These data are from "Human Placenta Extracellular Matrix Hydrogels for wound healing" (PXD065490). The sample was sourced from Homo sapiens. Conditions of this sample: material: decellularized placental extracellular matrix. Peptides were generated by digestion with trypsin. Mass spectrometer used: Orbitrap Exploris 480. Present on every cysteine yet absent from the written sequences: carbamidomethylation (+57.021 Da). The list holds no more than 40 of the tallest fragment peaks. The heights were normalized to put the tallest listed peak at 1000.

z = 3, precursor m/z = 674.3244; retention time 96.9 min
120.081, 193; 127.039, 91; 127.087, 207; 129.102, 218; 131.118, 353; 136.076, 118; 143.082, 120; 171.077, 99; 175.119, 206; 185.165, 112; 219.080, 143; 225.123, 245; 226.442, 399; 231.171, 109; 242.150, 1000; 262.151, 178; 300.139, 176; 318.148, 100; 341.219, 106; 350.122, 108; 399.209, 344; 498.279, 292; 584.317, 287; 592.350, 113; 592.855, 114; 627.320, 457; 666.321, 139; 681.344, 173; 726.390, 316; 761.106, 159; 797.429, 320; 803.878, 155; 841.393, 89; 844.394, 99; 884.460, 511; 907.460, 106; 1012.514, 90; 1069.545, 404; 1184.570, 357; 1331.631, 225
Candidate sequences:
#1 IQVSMMFDGQSAVEVHSR, 99%
Mods: none; Molecular formula: C85H137N25O28S2; Calculated mass: 2019.9506 Da; Backbone bonds with an ion: 14 of 17; Protein's organism: Homo sapiens; Observed mass: 2019.951 Da
Peak assignments:
m/z 120.08: imm. F
m/z 175.12: y1
m/z 219.08: int SM
m/z 225.12: b2-NH3
m/z 242.15: b2
m/z 262.15: y2
m/z 300.14: int VSM-H2O
m/z 318.15: int VSM
m/z 341.22: b3
m/z 350.12: int SMM
m/z 399.21: y3
m/z 498.28: y4
m/z 627.32: y5
m/z 666.32: y12^2
m/z 726.39: y6
m/z 797.43: y7
m/z 884.46: y8
m/z 1012.51: y9
m/z 1069.55: y10
m/z 1184.57: y11
m/z 1331.63: y12